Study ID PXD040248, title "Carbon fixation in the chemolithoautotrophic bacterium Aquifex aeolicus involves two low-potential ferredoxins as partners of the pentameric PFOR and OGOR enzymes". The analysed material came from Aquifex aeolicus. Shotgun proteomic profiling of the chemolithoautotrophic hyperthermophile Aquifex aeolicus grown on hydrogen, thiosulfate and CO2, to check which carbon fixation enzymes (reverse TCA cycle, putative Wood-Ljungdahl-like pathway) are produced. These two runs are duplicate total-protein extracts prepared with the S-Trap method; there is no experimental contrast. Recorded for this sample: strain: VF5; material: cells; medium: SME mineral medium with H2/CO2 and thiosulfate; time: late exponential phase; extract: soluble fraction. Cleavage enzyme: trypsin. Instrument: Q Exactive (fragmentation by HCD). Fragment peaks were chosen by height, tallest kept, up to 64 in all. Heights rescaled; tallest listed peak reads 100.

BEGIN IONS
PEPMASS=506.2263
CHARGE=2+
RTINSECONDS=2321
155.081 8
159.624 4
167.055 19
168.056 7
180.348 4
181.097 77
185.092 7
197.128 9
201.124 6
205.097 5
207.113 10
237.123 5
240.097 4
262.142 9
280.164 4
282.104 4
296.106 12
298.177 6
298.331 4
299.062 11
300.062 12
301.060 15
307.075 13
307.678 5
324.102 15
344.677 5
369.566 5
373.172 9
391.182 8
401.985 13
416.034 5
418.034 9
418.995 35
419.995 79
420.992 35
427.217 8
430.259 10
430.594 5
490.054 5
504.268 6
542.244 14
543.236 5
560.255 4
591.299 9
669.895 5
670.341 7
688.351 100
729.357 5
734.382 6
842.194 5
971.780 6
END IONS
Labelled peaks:
ion	m/z
y2	262.142
internal PSI-H2O	280.164
a2	296.106
internal PSI	298.177
b2	324.102
y6++	344.677
y3-H2O	373.172
y3	391.182
internal PSIE	427.217
y4	504.268
internal PSIED	542.244
y5	591.299
y6-H2O	670.341
y6	688.351
Proposed sequence: YC[+57.0215]PSIEDK
How sure: secure
Calculated mass: 1010.4379 Da
Explained intensity: 31%
Bond coverage: 5 of 7
From protein: tRNA uridine 5-carboxymethylaminomethyl modification enzyme MnmG (mnmG, O66962)
Location: 283-290
Taxon: Aquifex aeolicus
Neutral mass: 1010.438 Da
Order not fixed by the main ion series: Y1-C2, D7-K8